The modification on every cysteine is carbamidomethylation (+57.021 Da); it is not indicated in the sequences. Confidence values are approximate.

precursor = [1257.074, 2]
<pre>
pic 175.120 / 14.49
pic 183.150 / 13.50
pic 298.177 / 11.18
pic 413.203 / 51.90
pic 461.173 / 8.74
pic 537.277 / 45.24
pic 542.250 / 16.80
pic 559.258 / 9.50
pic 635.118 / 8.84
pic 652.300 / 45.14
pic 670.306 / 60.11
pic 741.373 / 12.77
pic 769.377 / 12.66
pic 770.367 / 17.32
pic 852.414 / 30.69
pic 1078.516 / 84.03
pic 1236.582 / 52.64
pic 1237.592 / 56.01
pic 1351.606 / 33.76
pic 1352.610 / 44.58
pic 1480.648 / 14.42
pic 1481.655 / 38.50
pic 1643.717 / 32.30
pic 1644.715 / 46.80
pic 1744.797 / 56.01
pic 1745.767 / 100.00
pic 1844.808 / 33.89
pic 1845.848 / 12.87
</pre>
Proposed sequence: PLSDEQVTYEDGTPETVDQYAR (99%)
PTMs: none
Monoisotopic mass: 2512.1242 Da
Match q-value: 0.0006
Taxon: Brucella abortus
Observed mass: 2512.133 Da
Residues the ladder does not order: P1-S3, G12-T13, P14-E15, T16-V17, Q19-A21
Fragment matches: {"175.120": "y1", "183.150": "a2", "298.177": "b3", "413.203": "b4", "537.277": "y4", "542.250": "b5", "652.300": "y5", "670.306": "b6", "741.373": "a7", "769.377": "b7", "852.414": "y7", "1078.516": "y9", "1236.582": "y11", "1237.592": "y11 iso1", "1351.606": "y12", "1352.610": "y12 iso1", "1480.648": "y13", "1643.717": "y14", "1644.715": "b15-NH3", "1744.797": "y15", "1745.767": "b16-NH3", "1844.808": "b17-NH3"}

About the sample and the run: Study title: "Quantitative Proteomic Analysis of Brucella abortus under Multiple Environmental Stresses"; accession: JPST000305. Source species: Brucella abortus. Recorded for this sample: strain: 104-M; material: cells. Protein cleavage by trypsin. Instrument of acquisition: Q Exactive.